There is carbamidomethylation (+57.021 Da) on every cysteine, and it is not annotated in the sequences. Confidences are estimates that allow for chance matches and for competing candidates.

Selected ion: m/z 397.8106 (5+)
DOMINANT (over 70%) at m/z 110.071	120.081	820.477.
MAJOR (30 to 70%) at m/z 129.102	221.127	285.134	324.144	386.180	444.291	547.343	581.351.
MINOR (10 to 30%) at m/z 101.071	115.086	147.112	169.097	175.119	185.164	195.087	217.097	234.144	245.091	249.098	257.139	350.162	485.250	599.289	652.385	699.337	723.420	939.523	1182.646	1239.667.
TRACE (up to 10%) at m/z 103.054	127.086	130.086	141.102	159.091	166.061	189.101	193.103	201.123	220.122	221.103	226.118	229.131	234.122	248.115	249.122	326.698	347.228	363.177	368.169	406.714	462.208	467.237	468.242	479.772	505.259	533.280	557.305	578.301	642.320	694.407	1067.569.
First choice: HFTVNFGPQHPAAHGVLR
Conf.: 99%
PTMs: none
Chemical formula: C91H133N29O22
Calculated monoisotopic mass: 1984.0180 Da
Precursor mass error: -0.7 ppm
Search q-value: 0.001
Peaks accounted for:
175.119	y1
444.291	y4
581.351	y5
652.385	y6
326.698	y6^2
723.420	y7
820.477	y8
1182.646	y11
1239.667	y12
285.134	b2
386.180	b3
485.250	b4
599.289	b5
368.169	b3-H2O
467.237	b4-H2O
234.122	b4-H2O^2
257.139	a2
141.102	int(PA-CO)
169.097	int(PA)
195.087	int(HG)
201.123	int(TV)
221.127	int(FT-CO)
226.118	int(PQ)
249.122	int(FT)
363.177	int(PQH)
533.280	int(PAAHGV)
101.071	imm. Q
110.071	imm. H
120.081	imm. F

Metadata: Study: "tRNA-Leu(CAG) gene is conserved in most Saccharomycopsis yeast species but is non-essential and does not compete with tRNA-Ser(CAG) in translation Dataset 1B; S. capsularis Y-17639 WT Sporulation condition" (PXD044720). Organism: Saccharomycopsis capsularis. Experimental condition: strain: Y-17639; genotype: wild type; material: cells; medium: YM agar; time: 24 days; condition: sporulation. Proteins were digested with trypsin. Instrument: Q Exactive. Processing: isotope clusters collapsed and converted to charge 1; other peaks left as measured.